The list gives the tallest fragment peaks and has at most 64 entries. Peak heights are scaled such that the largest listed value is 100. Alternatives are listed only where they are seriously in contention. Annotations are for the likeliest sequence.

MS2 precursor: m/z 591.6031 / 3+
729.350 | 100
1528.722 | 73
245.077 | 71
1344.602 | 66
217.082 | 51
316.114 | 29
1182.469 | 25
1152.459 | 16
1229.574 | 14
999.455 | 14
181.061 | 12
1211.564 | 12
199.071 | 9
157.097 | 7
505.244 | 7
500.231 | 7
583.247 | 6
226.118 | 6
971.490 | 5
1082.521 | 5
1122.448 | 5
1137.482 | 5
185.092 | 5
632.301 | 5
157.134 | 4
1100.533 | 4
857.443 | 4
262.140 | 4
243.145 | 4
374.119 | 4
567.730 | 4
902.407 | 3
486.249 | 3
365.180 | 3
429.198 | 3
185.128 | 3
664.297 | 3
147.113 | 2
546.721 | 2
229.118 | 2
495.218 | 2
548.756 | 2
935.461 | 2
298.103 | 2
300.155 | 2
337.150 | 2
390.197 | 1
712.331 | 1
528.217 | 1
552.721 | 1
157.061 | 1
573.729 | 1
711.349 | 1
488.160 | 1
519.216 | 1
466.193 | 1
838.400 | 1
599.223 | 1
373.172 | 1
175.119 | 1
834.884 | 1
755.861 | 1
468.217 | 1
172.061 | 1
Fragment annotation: y1 +K (147.11), y2 +D (262.14), y3 +Q (390.20), y6 +GGQ (632.30), y7 +P (729.35), y7^2 (365.18), y8 +K (857.44), y9 +N (971.49), y9^2 (486.25), y10 +E (1100.53), y11 +E (1229.57), y12 +D (1344.60), y14 +AL (1528.72), b2 +DE (245.08), b3 +A (316.11), b4 +L (429.20), y3-NH3 (373.17), y7-H2O (711.35), y7-NH3 (712.33), y10-H2O (1082.52), y11-H2O (1211.56), y12-NH3^2 (664.30), y14-H2O^2 (755.86), b3-H2O (298.10), a2 (217.08), int AL-CO (157.13), int AL (185.13), int LD (229.12), int NK (243.15), int ALD (300.16), int DEE (374.12), int PGGQQ (468.22), int DEEN (488.16), int PGGQQD (583.25)
Hits:
#1 DEALDEENKPGGQQDK (prob. 0.99)
PTMs: none | Elemental formula: C71H113N21O32 | Theoretical neutral mass: 1771.7861 Da | Explained intensity: 77% | Cleavages seen: 12 of 15 | Protein's organism: Mus musculus | Measured neutral mass: 1771.787 Da | Order not shown by the fragments: D1-E2, G11-Q13

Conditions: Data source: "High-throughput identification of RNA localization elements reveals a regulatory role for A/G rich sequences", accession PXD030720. The sample derives from Mus musculus. Sample details: material: RNA pull-down eluate from differentiated neuronal cell lysate; extract: desthiobiotinylated RNA affinity purification. Digestion was done with trypsin. Spectra were acquired on Q Exactive HF. Peaks come from MaxQuant's processed lists, in which most multiply charged fragments are given as 1+.